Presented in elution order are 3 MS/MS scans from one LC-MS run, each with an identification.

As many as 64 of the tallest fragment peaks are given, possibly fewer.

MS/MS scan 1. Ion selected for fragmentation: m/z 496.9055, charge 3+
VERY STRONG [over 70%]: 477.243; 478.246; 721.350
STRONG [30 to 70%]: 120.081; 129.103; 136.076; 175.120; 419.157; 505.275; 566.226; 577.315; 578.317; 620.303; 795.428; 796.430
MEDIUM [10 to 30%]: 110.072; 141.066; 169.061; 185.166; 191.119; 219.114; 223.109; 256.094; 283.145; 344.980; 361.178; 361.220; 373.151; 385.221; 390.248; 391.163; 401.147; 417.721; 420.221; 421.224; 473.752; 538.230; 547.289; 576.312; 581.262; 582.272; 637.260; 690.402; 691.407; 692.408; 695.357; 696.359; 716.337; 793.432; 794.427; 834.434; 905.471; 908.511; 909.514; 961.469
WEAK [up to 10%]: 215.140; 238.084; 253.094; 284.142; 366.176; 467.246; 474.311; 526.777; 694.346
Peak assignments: 175.120: y1 | 390.248: y3 | 505.275: y4 | 620.303: y5 | 721.350: y6 | 361.178: y6(2+) | 834.434: y7 | 417.721: y7(2+) | 905.471: y8 | 526.777: y9(2+) | 169.061: b2-H2O | 256.094: b3-H2O | 419.157: b4-H2O | 566.226: b5-H2O | 637.260: b6-H2O | 120.081: imm(F) | 136.076: imm(Y)
Potential peptides:
  (+42.01)-SGSYFALTDDSKR (prob. 99%)
Calculated monoisotopic mass: 1487.6892 Da | Backbone bonds with an ion: 8 of 12 | Source protein: tRNA (guanine-N(7)-)-methyltransferase non-catalytic subunit WDR4 (WDR4, P57081) | Neutral mass: 1487.695 Da

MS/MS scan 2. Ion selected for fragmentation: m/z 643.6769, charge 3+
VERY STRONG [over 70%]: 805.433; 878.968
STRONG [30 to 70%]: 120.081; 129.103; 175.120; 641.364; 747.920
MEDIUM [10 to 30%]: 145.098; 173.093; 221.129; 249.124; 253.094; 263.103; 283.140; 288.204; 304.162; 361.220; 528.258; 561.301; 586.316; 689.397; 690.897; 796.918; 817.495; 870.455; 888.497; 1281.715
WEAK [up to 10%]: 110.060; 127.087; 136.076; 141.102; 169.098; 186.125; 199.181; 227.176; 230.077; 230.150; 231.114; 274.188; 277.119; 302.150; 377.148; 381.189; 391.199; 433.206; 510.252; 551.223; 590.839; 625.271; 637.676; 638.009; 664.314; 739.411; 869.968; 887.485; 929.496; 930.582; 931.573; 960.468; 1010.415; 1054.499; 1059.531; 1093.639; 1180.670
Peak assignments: 175.120: y1 | 304.162: y2 | 433.206: y3 | 561.301: y4 | 689.397: y5 | 817.495: y6 | 930.582: y7 | 1093.639: y8 | 1180.670: y9 | 590.839: y9(2+) | 1281.715: y10 | 641.364: y10(2+) | 690.897: y11(2+) | 747.920: y12(2+) | 805.433: y13(2+) | 878.968: y14(2+) | 586.316: y14(3+) | 929.496: y15(2+) | 173.093: b2 | 739.411: y12-NH3(2+) | 796.918: y13-NH3(2+) | 869.968: y14-H2O(2+) | 870.455: y14-NH3(2+) | 302.150: b3-H2O | 145.098: a2 | 637.676: p-H2O(3+) | 221.129: int TF-CO | 230.077: int DN | 231.114: int TF-H2O | 249.124: int TF | 263.103: int FD | 377.148: int FDN | 120.081: imm(F) | 136.076: imm(Y) | 638.009: p-H2O(3+) iso1
Potential peptides:
  ATFDNVTSYLKKKEER (prob. 99%)
Calculated monoisotopic mass: 1928.0003 Da | Backbone bonds with an ion: 15 of 15 | Source protein: tRNA (guanine-N(7)-)-methyltransferase non-catalytic subunit WDR4 (WDR4, P57081) | Neutral mass: 1928.009 Da

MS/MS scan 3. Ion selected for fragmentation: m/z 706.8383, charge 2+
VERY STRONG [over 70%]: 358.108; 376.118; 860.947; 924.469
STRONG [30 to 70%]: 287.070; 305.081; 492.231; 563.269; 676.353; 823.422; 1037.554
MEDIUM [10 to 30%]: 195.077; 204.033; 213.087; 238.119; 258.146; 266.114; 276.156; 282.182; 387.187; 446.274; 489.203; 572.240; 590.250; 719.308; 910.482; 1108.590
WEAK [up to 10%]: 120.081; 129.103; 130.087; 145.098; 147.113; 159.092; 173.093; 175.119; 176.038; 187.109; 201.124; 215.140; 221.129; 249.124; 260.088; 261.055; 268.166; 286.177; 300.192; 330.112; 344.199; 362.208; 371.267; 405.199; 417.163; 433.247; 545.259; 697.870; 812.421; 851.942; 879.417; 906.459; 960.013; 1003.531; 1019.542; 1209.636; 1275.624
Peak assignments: 147.113: y1 | 276.156: y2 | 405.199: y3 | 492.231: y4 | 563.269: y5 | 676.353: y6 | 823.422: y7 | 924.469: y8 | 1037.554: y9 | 1108.590: y10 | 1209.636: y11 | 129.103: y1-H2O | 130.087: y1-NH3 | 258.146: y2-H2O | 387.187: y3-H2O | 545.259: y5-H2O | 906.459: y8-H2O | 1019.542: y9-H2O | 145.098: int TA-CO | 173.093: int TA | 215.140: int LT | 221.129: int TF-CO | 249.124: int TF | 268.166: int TAL-H2O | 286.177: int TAL | 344.199: int LTF-H2O | 362.208: int LTF | 417.163: int ASEE | 433.247: int ALTF | 120.081: imm(F)
Potential peptides:
  (+43.01)-C(+57.02)TALTFIASEEK (prob. 90%)
Calculated monoisotopic mass: 1411.6653 Da | Backbone bonds with an ion: 11 of 11 | Source protein: tRNA (guanine-N(7)-)-methyltransferase non-catalytic subunit WDR4 (WDR4, P57081) | Neutral mass: 1411.662 Da

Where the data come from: The biological source of the sample is Homo sapiens. The digest was prepared with trypsin. Tandem mass spectra were obtained by HCD.